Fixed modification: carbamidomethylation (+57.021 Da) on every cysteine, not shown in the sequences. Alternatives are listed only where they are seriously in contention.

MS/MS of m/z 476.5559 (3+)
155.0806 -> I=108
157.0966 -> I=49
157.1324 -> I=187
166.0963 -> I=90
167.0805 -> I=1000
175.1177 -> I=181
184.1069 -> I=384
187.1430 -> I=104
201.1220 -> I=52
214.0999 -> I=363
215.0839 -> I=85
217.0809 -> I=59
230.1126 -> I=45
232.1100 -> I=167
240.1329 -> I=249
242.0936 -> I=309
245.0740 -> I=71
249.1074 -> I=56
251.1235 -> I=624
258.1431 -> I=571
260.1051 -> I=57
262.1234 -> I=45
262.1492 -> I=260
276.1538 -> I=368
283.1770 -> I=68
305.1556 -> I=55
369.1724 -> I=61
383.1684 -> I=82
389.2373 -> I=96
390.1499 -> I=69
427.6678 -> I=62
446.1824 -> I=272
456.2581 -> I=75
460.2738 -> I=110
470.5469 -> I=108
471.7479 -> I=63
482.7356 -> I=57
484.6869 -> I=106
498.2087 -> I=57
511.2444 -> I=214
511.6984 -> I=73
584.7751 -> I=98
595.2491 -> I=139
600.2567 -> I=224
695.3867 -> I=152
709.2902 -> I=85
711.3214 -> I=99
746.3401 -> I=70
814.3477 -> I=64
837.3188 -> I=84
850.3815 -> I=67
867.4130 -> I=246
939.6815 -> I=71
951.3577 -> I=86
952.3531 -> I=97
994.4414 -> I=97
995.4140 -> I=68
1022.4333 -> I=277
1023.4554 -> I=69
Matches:
1. QMFGPGVDNAIEK with a sodium ion in place of a proton (+21.982 Da); the site is not settled [0.90]
Measured neutral mass: 1426.646 Da
Ions assigned:
155.0806 -> I=108 (?)
157.0966 -> I=49 (?)
157.1324 -> I=187 (?)
166.0963 -> I=90 (?)
167.0805 -> I=1000 (?)
175.1177 -> I=181 (?)
184.1069 -> I=384 (?)
187.1430 -> I=104 (?)
201.1220 -> I=52 (?)
214.0999 -> I=363 (?)
215.0839 -> I=85 (?)
217.0809 -> I=59 (?)
230.1126 -> I=45 (?)
232.1100 -> I=167 (a2)
240.1329 -> I=249 (?)
242.0936 -> I=309 (b2-H2O)
245.0740 -> I=71 (?)
249.1074 -> I=56 (?)
251.1235 -> I=624 (?)
258.1431 -> I=571 (y2-H2O)
260.1051 -> I=57 (b2)
262.1234 -> I=45 (?)
262.1492 -> I=260 (?)
276.1538 -> I=368 (y2)
283.1770 -> I=68 (?)
305.1556 -> I=55 (?)
369.1724 -> I=61 (?)
383.1684 -> I=82 (?)
389.2373 -> I=96 (y3)
390.1499 -> I=69 (b3-NH3)
427.6678 -> I=62 (?)
446.1824 -> I=272 (b4-H2O)
456.2581 -> I=75 (?)
460.2738 -> I=110 (y4)
470.5469 -> I=108 (precursor-H2O+++)
471.7479 -> I=63 (?)
482.7356 -> I=57 (y9++)
484.6869 -> I=106 (?)
498.2087 -> I=57 (?)
511.2444 -> I=214 (y10++)
511.6984 -> I=73 (?)
584.7751 -> I=98 (y11++)
595.2491 -> I=139 (?)
600.2567 -> I=224 (b6-H2O)
695.3867 -> I=152 (?)
709.2902 -> I=85 (?)
711.3214 -> I=99 (y6)
746.3401 -> I=70 (?)
814.3477 -> I=64 (?)
837.3188 -> I=84 (b8-NH3)
850.3815 -> I=67 (y8-NH3)
867.4130 -> I=246 (y8)
939.6815 -> I=71 (?)
951.3577 -> I=86 (b9-NH3)
952.3531 -> I=97 (b9-NH3 iso1)
994.4414 -> I=97 (?)
995.4140 -> I=68 (?)
1022.4333 -> I=277 (?)
1023.4554 -> I=69 (?)

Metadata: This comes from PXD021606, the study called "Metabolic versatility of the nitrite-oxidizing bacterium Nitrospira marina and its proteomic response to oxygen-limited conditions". Source species: Nitrospira marina Nb-295. The sample: strain: Nb-295; material: cells. Digested with trypsin. Instrument: Q Exactive.